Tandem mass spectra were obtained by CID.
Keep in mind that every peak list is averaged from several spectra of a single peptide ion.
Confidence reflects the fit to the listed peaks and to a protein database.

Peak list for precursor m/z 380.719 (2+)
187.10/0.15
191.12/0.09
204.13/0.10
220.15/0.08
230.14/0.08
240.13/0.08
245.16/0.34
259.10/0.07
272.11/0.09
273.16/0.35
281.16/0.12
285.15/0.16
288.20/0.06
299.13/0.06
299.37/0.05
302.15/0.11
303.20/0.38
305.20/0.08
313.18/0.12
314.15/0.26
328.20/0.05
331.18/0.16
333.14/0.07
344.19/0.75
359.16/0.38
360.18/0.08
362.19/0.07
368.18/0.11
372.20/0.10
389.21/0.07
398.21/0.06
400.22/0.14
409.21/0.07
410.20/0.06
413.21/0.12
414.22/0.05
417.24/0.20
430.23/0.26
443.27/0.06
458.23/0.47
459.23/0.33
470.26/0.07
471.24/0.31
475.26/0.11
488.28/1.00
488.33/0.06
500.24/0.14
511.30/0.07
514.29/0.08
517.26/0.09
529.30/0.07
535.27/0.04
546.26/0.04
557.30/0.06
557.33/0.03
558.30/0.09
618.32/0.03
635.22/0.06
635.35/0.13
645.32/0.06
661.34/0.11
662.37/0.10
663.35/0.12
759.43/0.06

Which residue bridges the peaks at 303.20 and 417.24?
The gap equals 114.04 and corresponds to asparagine (N), which has a residue mass of 114.04.

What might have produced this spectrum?
KGSANVGK (0.95)

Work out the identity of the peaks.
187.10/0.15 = y2-NH3
191.12/0.09 = ?
204.13/0.10 = ?
220.15/0.08 = ?
230.14/0.08 = ?
240.13/0.08 = ?
245.16/0.34 = a3
259.10/0.07 = ?
272.11/0.09 = ?
273.16/0.35 = b3
281.16/0.12 = ?
285.15/0.16 = internal ANV
288.20/0.06 = ?
299.13/0.06 = ?
299.37/0.05 = ?
302.15/0.11 = ?
303.20/0.38 = y3
305.20/0.08 = ?
313.18/0.12 = ?
314.15/0.26 = ?
328.20/0.05 = ?
331.18/0.16 = ?
333.14/0.07 = ?
344.19/0.75 = b4
359.16/0.38 = ?
360.18/0.08 = ?
362.19/0.07 = ?
368.18/0.11 = ?
372.20/0.10 = precursor-NH3^2
389.21/0.07 = ?
398.21/0.06 = ?
400.22/0.14 = y4-NH3
409.21/0.07 = ?
410.20/0.06 = ?
413.21/0.12 = ?
414.22/0.05 = ?
417.24/0.20 = y4
430.23/0.26 = a5
443.27/0.06 = ?
458.23/0.47 = b5
459.23/0.33 = ?
470.26/0.07 = ?
471.24/0.31 = y5-NH3
475.26/0.11 = ?
488.28/1.00 = y5
488.33/0.06 = ?
500.24/0.14 = ?
511.30/0.07 = ?
514.29/0.08 = ?
517.26/0.09 = ?
529.30/0.07 = a6
535.27/0.04 = ?
546.26/0.04 = ?
557.30/0.06 = b6
557.33/0.03 = ?
558.30/0.09 = ?
618.32/0.03 = ?
635.22/0.06 = ?
635.35/0.13 = ?
645.32/0.06 = ?
661.34/0.11 = ?
662.37/0.10 = ?
663.35/0.12 = ?
759.43/0.06 = ?

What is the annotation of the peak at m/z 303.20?
Ion y3 is the peak at m/z 303.20: the last 3 residues (VGK), charge 1+.

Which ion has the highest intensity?
The peak at m/z 488.28 belongs to y5, i.e. the last 5 residues (ANVGK), charge 1+.

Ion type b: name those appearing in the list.
b3, b4, b5 and b6.

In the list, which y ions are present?
y3, y4 and y5.